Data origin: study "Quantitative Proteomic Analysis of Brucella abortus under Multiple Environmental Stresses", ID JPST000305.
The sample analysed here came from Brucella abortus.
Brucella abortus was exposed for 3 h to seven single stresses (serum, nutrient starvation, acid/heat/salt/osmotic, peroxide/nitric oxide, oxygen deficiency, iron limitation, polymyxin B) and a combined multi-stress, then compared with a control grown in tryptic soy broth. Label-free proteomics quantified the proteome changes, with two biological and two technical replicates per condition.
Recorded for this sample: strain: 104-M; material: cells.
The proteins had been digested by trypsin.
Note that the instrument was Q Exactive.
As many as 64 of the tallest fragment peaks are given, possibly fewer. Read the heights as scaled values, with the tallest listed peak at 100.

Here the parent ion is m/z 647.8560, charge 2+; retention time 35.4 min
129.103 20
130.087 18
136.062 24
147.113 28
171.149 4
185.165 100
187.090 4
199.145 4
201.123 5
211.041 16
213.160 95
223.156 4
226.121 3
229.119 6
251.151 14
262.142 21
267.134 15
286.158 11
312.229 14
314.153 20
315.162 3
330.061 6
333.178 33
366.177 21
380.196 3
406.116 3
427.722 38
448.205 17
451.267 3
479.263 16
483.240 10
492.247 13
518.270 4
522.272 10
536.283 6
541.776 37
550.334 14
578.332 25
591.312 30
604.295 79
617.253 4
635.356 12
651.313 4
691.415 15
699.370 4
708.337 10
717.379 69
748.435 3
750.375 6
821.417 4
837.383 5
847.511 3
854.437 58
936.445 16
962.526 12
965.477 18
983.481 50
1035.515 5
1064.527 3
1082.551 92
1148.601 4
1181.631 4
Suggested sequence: IVVEHLGVDADK [99%]
Precursor error: +3.5 ppm; Bond coverage: 11 of 11; Precursor neutral mass: 1293.697 Da; Order not fixed by the main ion series: none
Peak annotations: y1-H2O+ 129.103 | y1-NH3+ 130.087 | y1+ 147.113 | internal VV-CO 171.149 | a2+ 185.165 | internal VV 199.145 | internal VE-CO 201.123 | b2+ 213.160 | internal HL-CO 223.156 | internal VE 229.119 | internal HL 251.151 | y2+ 262.142 | b3+ 312.229 | y3+ 333.178 | internal VEH 366.177 | internal EHL 380.196 | y8++ 427.722 | y4+ 448.205 | internal VEHL 479.263 | y9-H2O++ 483.240 | y9++ 492.247 | y10++ 541.776 | a5+ 550.334 | b5+ 578.332 | y11++ 591.312 | y6+ 604.295 | b6+ 691.415 | y7-H2O+ 699.370 | y7+ 717.379 | b7+ 748.435 | b8+ 847.511 | y8+ 854.437 | b9+ 962.526 | y9-H2O+ 965.477 | y9+ 983.481 | y10-H2O+ 1064.527 | y10+ 1082.551 | b11+ 1148.601 | y11+ 1181.631